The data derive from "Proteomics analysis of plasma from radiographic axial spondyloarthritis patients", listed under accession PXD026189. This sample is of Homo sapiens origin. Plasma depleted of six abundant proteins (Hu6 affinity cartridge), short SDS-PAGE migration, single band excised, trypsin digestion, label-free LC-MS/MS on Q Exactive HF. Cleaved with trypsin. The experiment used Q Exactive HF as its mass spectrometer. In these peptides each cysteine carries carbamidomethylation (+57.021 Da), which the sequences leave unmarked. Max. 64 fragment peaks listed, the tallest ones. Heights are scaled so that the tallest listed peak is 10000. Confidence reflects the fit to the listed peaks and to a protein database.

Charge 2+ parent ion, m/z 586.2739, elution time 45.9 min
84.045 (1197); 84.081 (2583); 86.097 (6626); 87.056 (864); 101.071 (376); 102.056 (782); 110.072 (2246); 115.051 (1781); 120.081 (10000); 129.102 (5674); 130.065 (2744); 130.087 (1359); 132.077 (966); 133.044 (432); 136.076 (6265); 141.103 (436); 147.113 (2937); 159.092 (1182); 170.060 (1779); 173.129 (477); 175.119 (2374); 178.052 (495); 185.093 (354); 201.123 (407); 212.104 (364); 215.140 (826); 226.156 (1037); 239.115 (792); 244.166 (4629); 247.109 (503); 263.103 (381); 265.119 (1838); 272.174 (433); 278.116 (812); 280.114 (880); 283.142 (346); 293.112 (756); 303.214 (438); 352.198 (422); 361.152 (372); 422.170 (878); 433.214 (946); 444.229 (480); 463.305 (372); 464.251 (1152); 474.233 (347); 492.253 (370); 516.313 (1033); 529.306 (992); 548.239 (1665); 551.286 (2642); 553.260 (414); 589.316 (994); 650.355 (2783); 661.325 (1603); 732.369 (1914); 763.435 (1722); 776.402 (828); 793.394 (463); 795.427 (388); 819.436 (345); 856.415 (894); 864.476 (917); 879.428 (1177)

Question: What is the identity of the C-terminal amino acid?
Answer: Arginine, written R.

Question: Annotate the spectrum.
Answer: E-H2O immonium at 84.045, L/I immonium at 86.097, N immonium at 87.056, a1 at 102.056, F immonium at 120.081, Y immonium at 136.076, y1 at 175.119, a2 at 265.119, b2 at 293.112, b3-H2O at 422.170, y4 at 433.214, y5 at 548.239, y6 at 661.325, y8 at 879.428

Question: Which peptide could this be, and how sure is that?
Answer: EYFAIDNSGR
Estimated confidence: 99%

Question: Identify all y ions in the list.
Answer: y1, y4, y5, y6 and y8.

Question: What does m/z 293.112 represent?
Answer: m/z 293.112 is identified as b2, representing the first 2 residues (EY), charge 1+.

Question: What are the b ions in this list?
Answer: b2.

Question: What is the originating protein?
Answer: Cadherin-5 (CDH5, P33151), residues 198 to 207.